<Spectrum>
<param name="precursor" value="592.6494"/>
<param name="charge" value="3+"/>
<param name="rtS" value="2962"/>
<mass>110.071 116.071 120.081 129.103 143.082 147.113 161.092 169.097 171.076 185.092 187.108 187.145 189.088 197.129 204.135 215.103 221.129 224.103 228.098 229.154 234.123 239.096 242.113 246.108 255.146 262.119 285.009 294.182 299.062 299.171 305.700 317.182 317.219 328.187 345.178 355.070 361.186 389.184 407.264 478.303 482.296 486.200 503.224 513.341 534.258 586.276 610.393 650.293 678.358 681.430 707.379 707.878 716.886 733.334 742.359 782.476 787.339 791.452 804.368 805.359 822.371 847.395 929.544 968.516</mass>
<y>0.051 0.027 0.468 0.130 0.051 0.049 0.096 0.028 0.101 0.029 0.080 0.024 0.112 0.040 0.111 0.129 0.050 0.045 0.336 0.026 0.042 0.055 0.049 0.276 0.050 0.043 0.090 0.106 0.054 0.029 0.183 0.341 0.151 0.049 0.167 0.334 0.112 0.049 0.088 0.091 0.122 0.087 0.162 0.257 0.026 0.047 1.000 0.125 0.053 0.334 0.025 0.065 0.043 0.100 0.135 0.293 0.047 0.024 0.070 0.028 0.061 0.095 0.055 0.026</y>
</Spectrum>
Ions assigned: 120.081 is imm(F), 129.103 is y1-H2O, 147.113 is y1, 161.092 is a2, 169.097 is int(AP), 171.076 is b2-H2O, 185.092 is int(PS), 187.108 is y2-NH3, 189.088 is b2, 197.129 is int(VP), 204.135 is y2, 224.103 is int(PSG-H2O), 228.098 is b3-H2O, 234.123 is int(FN-CO), 242.113 is int(PSG), 246.108 is b3, 262.119 is int(FN), 294.182 is int(PPV), 305.700 is y6 2+, 317.182 is a4, 317.219 is y3, 345.178 is b4, 389.184 is int(PSGF), 407.264 is int(PPVL), 503.224 is int(PSGFN), 513.341 is y5, 610.393 is y6, 650.293 is int(PSGFNF), 681.430 is y7, 707.379 is y14-H2O 2+, 707.878 is y14-NH3 2+, 782.476 is y8, 847.395 is b9, 929.544 is y9
Possible sequences:
#1 TSGVPSGFNFTAPPVLGK	99%
PTMs: none
Formula: C82H126N20O24
Mass error: +0.6 ppm
Intensity explained: 73%
Protein: Nuclear pore complex protein Nup214 (NUP214, P35658)
Species: Homo sapiens
Order not shown by the fragments: T1-S2, P5-N9, P14-V15

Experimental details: The biological material was derived from Homo sapiens. Protease for the digest: trypsin. Fragmentation type: HCD.